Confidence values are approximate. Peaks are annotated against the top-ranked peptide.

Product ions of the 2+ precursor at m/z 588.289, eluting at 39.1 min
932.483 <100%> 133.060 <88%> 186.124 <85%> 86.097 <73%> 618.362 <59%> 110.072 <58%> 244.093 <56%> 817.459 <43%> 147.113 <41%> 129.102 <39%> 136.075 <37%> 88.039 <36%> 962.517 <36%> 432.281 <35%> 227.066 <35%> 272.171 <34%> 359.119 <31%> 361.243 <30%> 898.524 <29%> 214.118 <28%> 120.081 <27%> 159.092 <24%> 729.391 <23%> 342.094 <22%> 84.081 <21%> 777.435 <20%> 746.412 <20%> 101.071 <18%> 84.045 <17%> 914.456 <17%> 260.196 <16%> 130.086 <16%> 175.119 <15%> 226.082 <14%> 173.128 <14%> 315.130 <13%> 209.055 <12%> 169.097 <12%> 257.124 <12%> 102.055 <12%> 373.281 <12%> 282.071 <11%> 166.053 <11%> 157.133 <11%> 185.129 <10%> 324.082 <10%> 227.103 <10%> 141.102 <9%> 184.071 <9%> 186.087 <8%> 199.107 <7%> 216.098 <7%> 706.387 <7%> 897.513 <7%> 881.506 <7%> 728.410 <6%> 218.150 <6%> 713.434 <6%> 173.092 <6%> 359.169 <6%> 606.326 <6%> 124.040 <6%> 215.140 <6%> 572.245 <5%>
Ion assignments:
* 84.045 = imm Q-NH3
* 84.081 = imm K-NH3
* 86.097 = imm L/I
* 88.039 = a_1
* 101.071 = imm Q
* 129.102 = y_1-H2O
* 130.086 = y_1-NH3
* 147.113 = y_1
* 159.092 = imm W
* 173.092 = internal-AT
* 215.140 = internal-TL
* 216.098 = a_2
* 226.082 = b_2-H2O
* 227.066 = b_2-NH3
* 244.093 = b_2
* 260.196 = y_2
* 315.130 = internal-QDA
* 342.094 = b_3-NH3
* 359.119 = b_3
* 359.169 = internal-WAT
* 361.243 = y_3
* 432.281 = y_4
* 618.362 = y_5
* 728.410 = y_6-H2O
* 729.391 = y_6-NH3
* 746.412 = y_6
* 817.459 = y_7
* 932.483 = y_8
Suggested sequence: DQDAQWATLK - 99%
Modified residues: none | Elemental formula: C51H78N14O18 | Theoretical neutral mass: 1174.5619 Da | Backbone bonds with an ion: 8 of 9 | From protein: MEMO1 protein (SMACR_07390, A0A8S8ZME7) | Position in protein: 222-231 | Taxon: Sordaria macrospora | Residues the ladder does not order: D1-Q2

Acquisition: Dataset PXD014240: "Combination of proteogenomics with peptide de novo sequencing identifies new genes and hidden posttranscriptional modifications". The sample was taken from Sordaria macrospora. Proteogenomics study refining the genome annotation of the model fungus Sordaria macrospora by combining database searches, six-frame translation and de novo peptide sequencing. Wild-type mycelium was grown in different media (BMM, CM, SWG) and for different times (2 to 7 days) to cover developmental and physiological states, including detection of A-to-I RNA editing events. Sample conditions: strain: R19027 (wild type); genotype: wild type; genome: PRJNA391581; material: mycelium; time: 7 days; medium: BMM liquid medium; method: trypsin digestion, pH 8. The protein sample was treated with trypsin for digestion.